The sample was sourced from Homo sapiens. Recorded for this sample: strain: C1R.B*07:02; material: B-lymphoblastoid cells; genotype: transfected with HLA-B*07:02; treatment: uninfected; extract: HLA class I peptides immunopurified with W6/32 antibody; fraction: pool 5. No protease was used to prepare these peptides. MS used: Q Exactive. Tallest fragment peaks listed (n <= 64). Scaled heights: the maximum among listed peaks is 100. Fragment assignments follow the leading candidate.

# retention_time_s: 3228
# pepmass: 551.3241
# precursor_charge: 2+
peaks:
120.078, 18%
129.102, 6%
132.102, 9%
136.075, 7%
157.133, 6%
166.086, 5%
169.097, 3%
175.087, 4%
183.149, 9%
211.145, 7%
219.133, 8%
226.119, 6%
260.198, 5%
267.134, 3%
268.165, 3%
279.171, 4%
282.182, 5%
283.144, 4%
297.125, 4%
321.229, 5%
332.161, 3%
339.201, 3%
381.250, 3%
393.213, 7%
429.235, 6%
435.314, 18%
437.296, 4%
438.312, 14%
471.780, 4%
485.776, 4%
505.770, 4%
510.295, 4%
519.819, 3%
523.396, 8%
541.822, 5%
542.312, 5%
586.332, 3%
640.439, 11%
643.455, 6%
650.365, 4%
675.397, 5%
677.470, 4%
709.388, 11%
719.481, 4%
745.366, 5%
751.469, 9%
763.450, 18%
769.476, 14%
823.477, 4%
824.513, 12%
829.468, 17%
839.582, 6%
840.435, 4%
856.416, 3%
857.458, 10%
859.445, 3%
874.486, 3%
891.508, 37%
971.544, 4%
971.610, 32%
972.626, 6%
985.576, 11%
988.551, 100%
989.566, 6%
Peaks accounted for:
ion	m/z
y1	132.102
y2	279.171
y3	393.213
y5	650.365
y6	763.450
y7	891.508
y8	988.551
b2	211.145
b3	339.201
b7	823.477
b8²⁺	485.776
y7-NH3	874.486
y8-NH3	971.544
a2	183.149
precursor-H2O²⁺	542.312
internal-PQ	226.119
imm F	120.078
Candidates:
1. LPQIRTNFL	secure
Modified residues: none; Molecular formula: C51H84N14O13; Monoisotopic mass: 1100.6342 Da; Error: -0.5 ppm; Intensity explained: 43%; Cleavages seen: 7 of 8; Protein match: Lysosomal amino acid transporter 1 homolog (SLC66A1, Q6ZP29); Organism: Homo sapiens; Residues the ladder does not order: R5-T6